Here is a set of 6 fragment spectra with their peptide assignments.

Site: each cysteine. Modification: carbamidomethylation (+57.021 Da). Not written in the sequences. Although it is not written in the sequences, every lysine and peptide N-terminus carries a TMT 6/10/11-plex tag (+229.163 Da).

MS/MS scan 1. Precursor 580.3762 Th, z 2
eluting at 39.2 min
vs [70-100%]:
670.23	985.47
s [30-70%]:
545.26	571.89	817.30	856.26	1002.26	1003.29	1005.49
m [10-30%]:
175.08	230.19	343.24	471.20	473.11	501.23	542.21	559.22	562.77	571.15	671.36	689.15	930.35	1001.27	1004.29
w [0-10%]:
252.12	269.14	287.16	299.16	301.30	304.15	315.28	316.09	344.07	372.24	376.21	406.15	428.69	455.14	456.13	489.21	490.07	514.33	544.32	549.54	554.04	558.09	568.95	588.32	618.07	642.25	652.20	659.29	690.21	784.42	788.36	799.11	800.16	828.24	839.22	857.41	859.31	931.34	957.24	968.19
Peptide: AAEAVLK, good, 90%
Precursor error: +0.0 ppm | Bond coverage: 6 of 6 | Protein match: B-cell CLL/lymphoma 9 protein (Bcl9, Q9D219) | Observed mass: 1158.738 Da
Explained peaks: 301.30 = b1 | 372.24 = b2 | 376.21 = y1 | 471.20 = y2-H2O | 473.11 = a3 | 489.21 = y2 | 501.23 = b3 | 544.32 = a4 | 588.32 = y3 | 659.29 = y4 | 784.42 = b6 | 788.36 = y5

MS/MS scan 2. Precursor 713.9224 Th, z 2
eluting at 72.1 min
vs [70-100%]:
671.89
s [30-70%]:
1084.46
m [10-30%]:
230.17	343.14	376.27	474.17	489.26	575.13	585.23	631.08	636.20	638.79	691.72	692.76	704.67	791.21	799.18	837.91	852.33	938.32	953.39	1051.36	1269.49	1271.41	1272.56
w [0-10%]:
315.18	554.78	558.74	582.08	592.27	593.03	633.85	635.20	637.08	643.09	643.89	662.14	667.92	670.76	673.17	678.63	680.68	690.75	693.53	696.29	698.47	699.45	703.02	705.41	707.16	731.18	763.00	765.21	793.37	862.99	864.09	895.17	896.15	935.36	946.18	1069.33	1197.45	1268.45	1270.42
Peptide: LMTSEFLK, firm, 99%
Precursor error: -0.3 ppm | Bond coverage: 7 of 7 | Protein match: Microtubule-associated protein 9 (Map9, Q3TRR0) | Observed mass: 1425.830 Da
Explained peaks: 315.18 = a1 | 343.14 = b1 | 376.27 = y1 | 474.17 = b2 | 489.26 = y2 | 575.13 = b3 | 636.20 = y3 | 637.08 = y3 13C | 662.14 = b4 | 704.67 = p-H2O²⁺ | 765.21 = y4 | 791.21 = b5 | 852.33 = y5 | 935.36 = y6-H2O | 938.32 = b6 | 953.39 = y6 | 1051.36 = b7 | 1084.46 = y7

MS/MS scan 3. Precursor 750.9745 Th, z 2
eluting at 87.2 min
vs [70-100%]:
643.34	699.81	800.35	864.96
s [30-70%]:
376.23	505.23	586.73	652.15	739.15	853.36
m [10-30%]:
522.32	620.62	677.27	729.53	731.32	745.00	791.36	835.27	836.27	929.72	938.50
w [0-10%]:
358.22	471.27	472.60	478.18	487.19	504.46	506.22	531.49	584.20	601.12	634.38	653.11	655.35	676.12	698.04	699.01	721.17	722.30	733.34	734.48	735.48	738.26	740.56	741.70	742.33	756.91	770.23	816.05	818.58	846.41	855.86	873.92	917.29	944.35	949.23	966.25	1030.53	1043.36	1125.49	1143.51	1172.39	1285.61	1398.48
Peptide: QLLADLIEK, good, 90%
Precursor error: +1.0 ppm | Bond coverage: 7 of 8 | Protein match: Plexin-A3 (Plxna3, P70208) | Observed mass: 1499.934 Da
Explained peaks: 376.23 = y1 | 471.27 = b2 | 487.19 = y2-H2O | 505.23 = y2 | 506.22 = y2 13C | 584.20 = b3 | 655.35 = b4 | 731.32 = y4 | 770.23 = b5 | 846.41 = y5 | 1030.53 = y7 | 1143.51 = y8

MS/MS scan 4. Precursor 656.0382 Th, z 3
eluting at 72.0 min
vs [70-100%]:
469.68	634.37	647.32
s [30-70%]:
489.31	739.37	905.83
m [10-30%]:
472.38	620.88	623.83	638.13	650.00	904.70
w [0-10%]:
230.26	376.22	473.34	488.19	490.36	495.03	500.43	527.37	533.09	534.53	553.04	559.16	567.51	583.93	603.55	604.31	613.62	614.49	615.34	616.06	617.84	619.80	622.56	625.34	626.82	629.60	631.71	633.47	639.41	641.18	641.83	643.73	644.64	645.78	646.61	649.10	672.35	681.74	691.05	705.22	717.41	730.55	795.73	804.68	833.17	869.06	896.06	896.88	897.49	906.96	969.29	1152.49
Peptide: SSERPSLFQTDLK, firm, 99%
Precursor error: -0.5 ppm | Bond coverage: 4 of 12 | Observed mass: 1965.093 Da
Explained peaks: 472.38 = y2-NH3 | 473.34 = y2-NH3 13C | 489.31 = y2 | 490.36 = y2 13C | 533.09 = b3 | 567.51 = b8²⁺ | 639.41 = y9²⁺ | 650.00 = p-H2O³⁺ | 672.35 = b4-NH3 | 717.41 = y10²⁺ | 739.37 = b11²⁺

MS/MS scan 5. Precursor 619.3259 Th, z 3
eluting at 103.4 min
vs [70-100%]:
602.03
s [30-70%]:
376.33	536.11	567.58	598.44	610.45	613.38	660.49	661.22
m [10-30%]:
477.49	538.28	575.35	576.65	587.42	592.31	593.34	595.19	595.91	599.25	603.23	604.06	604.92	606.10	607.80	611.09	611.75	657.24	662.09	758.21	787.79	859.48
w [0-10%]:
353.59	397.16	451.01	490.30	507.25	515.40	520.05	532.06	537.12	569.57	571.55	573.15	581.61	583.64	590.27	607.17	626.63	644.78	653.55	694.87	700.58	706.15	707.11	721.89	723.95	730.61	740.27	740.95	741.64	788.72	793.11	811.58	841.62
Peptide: MLATACWSGLCK, good, 90%
Precursor error: -0.1 ppm | Bond coverage: 3 of 11 | Protein match: U4/U6 small nuclear ribonucleoprotein Prp4 (Prpf4, Q9DAW6) | Observed mass: 1854.956 Da
Explained peaks: 376.33 = y1 | 490.30 = y6²⁺ | 536.11 = y2 | 537.12 = y2 13C | 613.38 = p-H2O³⁺ | 661.22 = b10²⁺ | 740.95 = b11²⁺

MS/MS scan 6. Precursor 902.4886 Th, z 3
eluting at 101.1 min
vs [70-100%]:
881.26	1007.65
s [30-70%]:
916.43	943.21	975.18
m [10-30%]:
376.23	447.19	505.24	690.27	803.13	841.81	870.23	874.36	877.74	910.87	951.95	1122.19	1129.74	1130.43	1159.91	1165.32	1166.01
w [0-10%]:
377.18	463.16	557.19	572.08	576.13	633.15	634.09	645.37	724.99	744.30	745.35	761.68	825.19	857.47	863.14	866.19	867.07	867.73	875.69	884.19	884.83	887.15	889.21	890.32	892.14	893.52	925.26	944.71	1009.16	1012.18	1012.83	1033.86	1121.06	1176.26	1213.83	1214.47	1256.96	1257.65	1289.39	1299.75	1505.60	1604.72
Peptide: DVISMNASELSEVQVALNEAK, firm, 99%
Precursor error: +3.0 ppm | Bond coverage: 12 of 20 | Protein match: Transport and Golgi organization protein 1 homolog (Mia3, Q8BI84) | Observed mass: 2704.444 Da
Explained peaks: 376.23 = y1 | 377.18 = y1 13C | 447.19 = y2 | 557.19 = b3 | 576.13 = y3 | 645.37 = b10²⁺ | 690.27 = y4 | 744.30 = b12-H2O²⁺ | 803.13 = b13²⁺ or y5 | 857.47 = y6-NH3 | 867.07 = b14²⁺ | 874.36 = y6 | 889.21 = b6 | 916.43 = b15²⁺ | 943.21 = b16-H2O²⁺ | 951.95 = b16²⁺ | 1121.06 = b19-H2O²⁺ | 1130.43 = b19²⁺ | 1165.32 = b20²⁺ | 1289.39 = b10 | 1505.60 = b12 | 1604.72 = b13

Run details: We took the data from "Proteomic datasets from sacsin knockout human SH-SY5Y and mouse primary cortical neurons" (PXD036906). Taxonomy: Mus musculus. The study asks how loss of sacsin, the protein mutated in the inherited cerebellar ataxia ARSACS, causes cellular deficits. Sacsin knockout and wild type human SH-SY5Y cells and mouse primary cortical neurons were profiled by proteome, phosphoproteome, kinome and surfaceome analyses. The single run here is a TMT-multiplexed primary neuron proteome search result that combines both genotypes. The protease here was trypsin. Fragmentation mode: CID. MS2 resolution: low (0.5 m/z tolerance).